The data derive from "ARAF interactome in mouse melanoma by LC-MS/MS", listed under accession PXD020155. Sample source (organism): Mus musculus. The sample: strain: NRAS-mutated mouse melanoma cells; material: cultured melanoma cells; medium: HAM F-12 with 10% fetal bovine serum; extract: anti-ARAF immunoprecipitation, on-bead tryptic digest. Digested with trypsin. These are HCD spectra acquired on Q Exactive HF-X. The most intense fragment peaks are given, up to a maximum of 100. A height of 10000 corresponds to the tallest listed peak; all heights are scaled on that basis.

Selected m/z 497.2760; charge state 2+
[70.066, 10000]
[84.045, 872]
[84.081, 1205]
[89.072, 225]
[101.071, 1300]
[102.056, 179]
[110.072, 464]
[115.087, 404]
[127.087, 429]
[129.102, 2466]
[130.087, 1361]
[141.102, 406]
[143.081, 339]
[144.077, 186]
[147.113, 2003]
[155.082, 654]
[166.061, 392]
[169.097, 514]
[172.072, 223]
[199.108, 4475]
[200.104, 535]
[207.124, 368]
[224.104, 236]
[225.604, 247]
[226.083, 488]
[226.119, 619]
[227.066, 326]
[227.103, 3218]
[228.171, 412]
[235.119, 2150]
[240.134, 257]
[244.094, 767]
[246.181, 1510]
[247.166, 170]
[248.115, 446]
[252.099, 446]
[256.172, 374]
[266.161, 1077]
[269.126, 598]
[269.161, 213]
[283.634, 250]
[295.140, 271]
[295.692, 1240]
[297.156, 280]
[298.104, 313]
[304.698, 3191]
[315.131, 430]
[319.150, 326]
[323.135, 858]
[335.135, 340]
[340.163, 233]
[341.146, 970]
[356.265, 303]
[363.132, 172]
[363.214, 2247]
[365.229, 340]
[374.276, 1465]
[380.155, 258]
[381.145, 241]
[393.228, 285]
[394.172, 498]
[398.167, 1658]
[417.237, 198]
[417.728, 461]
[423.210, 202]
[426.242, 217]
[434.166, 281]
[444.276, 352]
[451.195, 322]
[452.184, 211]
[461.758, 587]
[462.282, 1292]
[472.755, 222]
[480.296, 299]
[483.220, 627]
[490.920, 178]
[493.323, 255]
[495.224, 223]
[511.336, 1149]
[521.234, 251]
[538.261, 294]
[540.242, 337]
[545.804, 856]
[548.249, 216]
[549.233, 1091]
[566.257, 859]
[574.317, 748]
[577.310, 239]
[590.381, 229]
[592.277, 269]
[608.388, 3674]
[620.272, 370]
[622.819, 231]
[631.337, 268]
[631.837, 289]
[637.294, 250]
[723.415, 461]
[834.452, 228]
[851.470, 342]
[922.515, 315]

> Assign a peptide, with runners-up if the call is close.
AAQDPHKVK (0.99)

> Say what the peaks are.
70.066 is immonium P, 84.045 is immonium Q-NH3, 84.081 is immonium K-NH3, 101.071 is immonium Q, 110.072 is immonium H, 115.087 is a2, 129.102 is y1-H2O, 130.087 is y1-NH3, 143.081 is b2, 147.113 is y1, 228.171 is y2-H2O, 246.181 is y2, 256.172 is y4++, 304.698 is y5++, 315.131 is internal AQD, 341.146 is internal QDP, 356.265 is y3-H2O, 363.214 is internal PHK, 365.229 is internal HKV, 374.276 is y3, 417.237 is y7-H2O++, 417.728 is y7-NH3++, 426.242 is y7++, 461.758 is y8++, 462.282 is internal PHKV, 483.220 is b5, 493.323 is y4-H2O, 511.336 is y4, 608.388 is y5, 723.415 is y6, 834.452 is y7-NH3, 851.470 is y7, 922.515 is y8